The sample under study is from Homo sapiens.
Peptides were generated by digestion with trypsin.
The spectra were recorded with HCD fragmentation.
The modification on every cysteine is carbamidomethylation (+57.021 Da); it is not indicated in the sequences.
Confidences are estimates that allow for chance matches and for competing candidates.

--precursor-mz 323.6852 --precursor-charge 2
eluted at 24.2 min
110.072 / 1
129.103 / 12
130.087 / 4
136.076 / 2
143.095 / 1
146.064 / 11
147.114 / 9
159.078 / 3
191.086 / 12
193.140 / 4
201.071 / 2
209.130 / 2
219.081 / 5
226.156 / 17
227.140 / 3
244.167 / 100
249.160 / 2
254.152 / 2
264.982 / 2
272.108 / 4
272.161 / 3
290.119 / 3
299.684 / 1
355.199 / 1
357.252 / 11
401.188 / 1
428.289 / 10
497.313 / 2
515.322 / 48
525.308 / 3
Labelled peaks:
* 129.103 = y1-H2O
* 130.087 = y1-NH3
* 147.114 = y1
* 159.078 = int SA
* 191.086 = a2
* 201.071 = b2-H2O
* 219.081 = b2
* 226.156 = y2-H2O
* 227.140 = y2-NH3
* 244.167 = y2
* 249.160 = y5-H2O 2+
* 254.152 = int SAL-H2O
* 272.108 = b3-H2O
* 272.161 = int SAL
* 290.119 = b3
* 357.252 = y3
* 428.289 = y4
* 497.313 = y5-H2O
* 515.322 = y5
Assignment: MSALPK
Estimated confidence: almost certain
Other candidates: none in contention
Monoisotopic mass: 645.3520 Da
Error: +6.0 ppm
Intensity explained: 90%
Organism: Homo sapiens
Measured neutral mass: 645.356 Da
Residues whose order the peaks leave open: none